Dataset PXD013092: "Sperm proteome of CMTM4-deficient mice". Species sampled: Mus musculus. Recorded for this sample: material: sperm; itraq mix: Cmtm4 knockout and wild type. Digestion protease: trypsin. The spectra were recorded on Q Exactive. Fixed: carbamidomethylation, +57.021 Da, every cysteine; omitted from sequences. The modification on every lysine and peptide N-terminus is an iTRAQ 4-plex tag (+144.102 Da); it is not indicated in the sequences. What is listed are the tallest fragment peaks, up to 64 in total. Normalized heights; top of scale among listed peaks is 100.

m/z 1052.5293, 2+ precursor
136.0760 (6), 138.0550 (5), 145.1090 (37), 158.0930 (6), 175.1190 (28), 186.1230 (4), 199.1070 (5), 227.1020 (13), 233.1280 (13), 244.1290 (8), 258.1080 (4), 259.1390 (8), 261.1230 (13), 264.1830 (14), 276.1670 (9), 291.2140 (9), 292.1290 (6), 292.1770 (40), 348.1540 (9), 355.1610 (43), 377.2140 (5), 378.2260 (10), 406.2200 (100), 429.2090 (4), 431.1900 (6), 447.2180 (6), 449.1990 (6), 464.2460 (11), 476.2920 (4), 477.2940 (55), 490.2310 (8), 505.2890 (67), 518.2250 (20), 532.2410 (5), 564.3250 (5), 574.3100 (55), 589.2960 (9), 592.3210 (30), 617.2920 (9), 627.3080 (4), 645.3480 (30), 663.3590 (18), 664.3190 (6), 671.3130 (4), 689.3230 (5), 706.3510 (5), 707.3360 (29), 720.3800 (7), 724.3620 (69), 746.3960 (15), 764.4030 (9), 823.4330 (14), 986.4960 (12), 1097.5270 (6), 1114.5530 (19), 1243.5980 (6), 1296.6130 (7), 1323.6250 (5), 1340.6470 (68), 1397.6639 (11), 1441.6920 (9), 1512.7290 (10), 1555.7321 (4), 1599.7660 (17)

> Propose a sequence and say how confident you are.
FNVSATPEQYVPYSTTR (99%)

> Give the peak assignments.
imm. Y at 136.0760; whole tag at 145.1090; y1-NH3 at 158.0930; y1 at 175.1190; internal TP at 199.1070; internal PE at 227.1020; internal PY-CO at 233.1280; internal EQ at 258.1080; y2-NH3 at 259.1390; internal PY at 261.1230; a1 at 264.1830; y2 at 276.1670; internal QY at 292.1290; b1 at 292.1770; internal PYS at 348.1540; internal PEQ at 355.1610; y3 at 377.2140; a2 at 378.2260; b2 at 406.2200; y4-NH3 at 447.2180; y4 at 464.2460; a3 at 477.2940; b3 at 505.2890; internal PEQY at 518.2250; a4 at 564.3250; b4-H2O at 574.3100; b4 at 592.3210; internal PEQYV at 617.2920; y5 at 627.3080; b5-H2O at 645.3480; b5 at 663.3590; y6-H2O at 706.3510; y6-NH3 at 707.3360; y6 at 724.3620; b6-H2O at 746.3960; b6 at 764.4030; y7 at 823.4330; y8 at 986.4960; y9-NH3 at 1097.5270; y9 at 1114.5530; y10 at 1243.5980; y11-NH3 at 1323.6250; y11 at 1340.6470; y12 at 1441.6920; y13 at 1512.7290; y14 at 1599.7660

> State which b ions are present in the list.
b1, b2, b3, b4, b5 and b6.

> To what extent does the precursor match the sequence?
That is an error of +2.2 ppm, since the calculated m/z is 1052.5270.